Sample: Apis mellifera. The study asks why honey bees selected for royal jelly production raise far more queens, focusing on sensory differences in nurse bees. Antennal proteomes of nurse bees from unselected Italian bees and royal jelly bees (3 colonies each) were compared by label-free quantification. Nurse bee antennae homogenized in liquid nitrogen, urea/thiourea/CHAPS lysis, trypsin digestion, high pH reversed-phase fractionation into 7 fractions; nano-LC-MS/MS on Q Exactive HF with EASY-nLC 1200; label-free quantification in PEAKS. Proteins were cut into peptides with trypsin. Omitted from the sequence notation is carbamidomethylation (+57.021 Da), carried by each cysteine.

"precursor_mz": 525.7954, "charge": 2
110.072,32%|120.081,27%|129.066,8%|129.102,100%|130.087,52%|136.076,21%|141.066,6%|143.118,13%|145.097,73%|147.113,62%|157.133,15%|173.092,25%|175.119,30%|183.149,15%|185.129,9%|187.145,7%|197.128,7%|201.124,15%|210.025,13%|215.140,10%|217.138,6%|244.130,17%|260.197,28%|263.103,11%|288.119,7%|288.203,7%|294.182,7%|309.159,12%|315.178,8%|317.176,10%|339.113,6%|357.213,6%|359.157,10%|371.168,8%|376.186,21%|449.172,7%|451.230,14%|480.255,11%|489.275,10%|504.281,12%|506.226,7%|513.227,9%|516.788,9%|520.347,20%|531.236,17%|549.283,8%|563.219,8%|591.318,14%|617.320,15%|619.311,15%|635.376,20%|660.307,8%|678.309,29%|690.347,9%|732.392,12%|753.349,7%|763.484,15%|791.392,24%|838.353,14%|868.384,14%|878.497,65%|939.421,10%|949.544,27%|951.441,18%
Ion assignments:
ion	m/z
Imm-F	120.081
y1-H2O	129.102
y1-NH3	130.087
a2	145.097
y1	147.113
b2	173.092
internal DK	244.130
y2	260.197
internal DF	263.103
b3	288.119
internal DKD	359.157
internal DFL	376.186
internal KDFL	504.281
internal DKDF	506.226
b5-H2O	513.227
prec-H2O++	516.788
y4	520.347
b5	531.236
y5	635.376
b6	678.309
b7	791.392
y7	878.497
Likeliest peptide: TADKDFLLK (99%)
PTMs: none
Elemental formula: C48H79N11O15
Precursor mass error: +0.5 ppm
Protein: Hexamerin 70a (Hex70a, A0A8U0WQF3)
Species: Apis mellifera